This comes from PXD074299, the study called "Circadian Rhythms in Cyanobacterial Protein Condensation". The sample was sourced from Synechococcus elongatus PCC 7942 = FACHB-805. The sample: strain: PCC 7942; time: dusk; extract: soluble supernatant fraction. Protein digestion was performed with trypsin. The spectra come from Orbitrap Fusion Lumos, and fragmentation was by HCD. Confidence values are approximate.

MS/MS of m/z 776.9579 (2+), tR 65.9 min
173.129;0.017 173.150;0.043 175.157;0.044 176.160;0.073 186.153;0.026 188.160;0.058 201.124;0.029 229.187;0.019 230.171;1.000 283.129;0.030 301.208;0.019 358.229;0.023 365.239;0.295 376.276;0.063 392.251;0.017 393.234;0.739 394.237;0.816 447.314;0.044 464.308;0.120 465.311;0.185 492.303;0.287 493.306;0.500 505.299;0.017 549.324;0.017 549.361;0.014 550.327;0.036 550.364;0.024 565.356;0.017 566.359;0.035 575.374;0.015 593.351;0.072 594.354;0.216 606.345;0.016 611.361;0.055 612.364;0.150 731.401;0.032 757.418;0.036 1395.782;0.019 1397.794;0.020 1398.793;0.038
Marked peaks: 376.276 (y1); 447.314 (y2); 301.208 (b1); 358.229 (b2); 505.299 (b3); 606.345 (b4); 230.171 (tag ion)
Call: [TMT6plex]-AGFTANTTLAK[TMT6plex] (probable, 90%)
PTMs: a TMT 6/10/11-plex tag on the N-terminus and a TMT 6/10/11-plex tag on K11
Chemical formula: C64[13C]8H119N15[15N]2O20
Theoretical neutral mass: 1551.9026 Da
Precursor mass error: -0.9 ppm
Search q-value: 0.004
Organism: Synechococcus elongatus
Observed mass: 1551.901 Da
Residues the ladder does not order: A5-L9